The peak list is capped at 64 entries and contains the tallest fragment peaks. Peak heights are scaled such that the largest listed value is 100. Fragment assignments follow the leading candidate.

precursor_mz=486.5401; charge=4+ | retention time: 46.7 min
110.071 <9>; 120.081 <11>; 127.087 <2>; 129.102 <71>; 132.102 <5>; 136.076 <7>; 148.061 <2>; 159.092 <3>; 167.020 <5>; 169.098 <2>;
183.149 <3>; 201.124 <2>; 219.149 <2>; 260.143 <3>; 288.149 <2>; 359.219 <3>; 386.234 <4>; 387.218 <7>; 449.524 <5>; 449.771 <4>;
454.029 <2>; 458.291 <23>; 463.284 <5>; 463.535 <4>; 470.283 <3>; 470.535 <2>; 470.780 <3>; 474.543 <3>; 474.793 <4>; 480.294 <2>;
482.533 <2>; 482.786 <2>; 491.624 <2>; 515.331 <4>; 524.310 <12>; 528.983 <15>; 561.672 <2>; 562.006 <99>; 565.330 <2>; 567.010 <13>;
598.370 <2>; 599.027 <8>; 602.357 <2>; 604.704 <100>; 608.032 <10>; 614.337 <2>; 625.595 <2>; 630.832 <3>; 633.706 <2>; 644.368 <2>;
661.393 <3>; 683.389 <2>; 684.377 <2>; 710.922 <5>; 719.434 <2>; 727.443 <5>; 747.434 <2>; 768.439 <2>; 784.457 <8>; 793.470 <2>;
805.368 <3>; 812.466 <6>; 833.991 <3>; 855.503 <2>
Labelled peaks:
ion	m/z
y1 +L	132.102
y5	515.331
y6 +E	644.368
y8 +PA	812.466
y13^2	719.434
y14^3 +F	528.983
y15^3 +V	562.006
y16^3 +K	604.704
b2 +MK	260.143
y12-NH3^2	661.393
y13-NH3^2	710.922
y14-NH3^2	784.457
y15-NH3^2	833.991
int. PA	169.098
int. VT	201.124
immonium F	120.081
Leading candidate: MKVFVTRRIPAEGRVAL
Confidence: 99%
Elemental formula: C87H151N27O21S | Calculated mass: 1942.1299 Da | Mass error: +0.7 ppm | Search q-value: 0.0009 | Protein: Glyoxylate reductase/hydroxypyruvate reductase (GRHPR, Q9UBQ7) | Location: 7-23 | Organism: Homo sapiens

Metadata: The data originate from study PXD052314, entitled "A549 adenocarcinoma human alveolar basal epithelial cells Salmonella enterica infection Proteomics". The study covers Escherichia coli and Homo sapiens. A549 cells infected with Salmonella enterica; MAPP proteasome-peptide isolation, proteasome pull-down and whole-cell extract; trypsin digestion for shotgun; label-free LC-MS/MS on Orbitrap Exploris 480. Experimental condition: strain: A549; material: cells. Digestion: none; peptides measured without protease treatment. The instrument in this experiment was Orbitrap Exploris 480; ions were fragmented by HCD.